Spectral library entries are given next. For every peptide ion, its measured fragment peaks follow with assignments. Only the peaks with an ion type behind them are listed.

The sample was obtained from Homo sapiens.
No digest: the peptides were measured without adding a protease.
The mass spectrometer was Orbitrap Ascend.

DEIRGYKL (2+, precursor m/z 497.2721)
132.102 10 y1
136.076 7 imm(Y)
217.082 12 a2
245.077 6 b2
260.197 4 y2
488.267 6 p-H2O²⁺
505.290 4 int RGYK
514.262 5 b4
571.285 3 b5
636.383 5 y5
706.352 27 a6
734.347 51 b6
749.467 18 y6
862.442 24 b7
878.509 10 y7
993.540 100 p
Chance of being right: 0.99

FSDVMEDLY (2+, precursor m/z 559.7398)
120.081 80 imm(F)
136.076 84 imm(Y)
182.081 100 y1
295.166 17 y2
332.125 13 b3-H2O
350.136 18 b3
376.117 12 int MED
421.208 16 a4
449.205 14 b4
580.249 10 b5
709.284 10 b6
824.312 19 b7
Chance of being right: 0.99

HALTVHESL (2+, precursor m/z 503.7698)
110.071 87 imm(H)
209.103 50 b2
438.222 24 b8²⁺
522.304 26 b5
659.364 100 b6
788.406 93 b7
798.436 20 y7
869.471 21 y8
Chance of being right: 0.99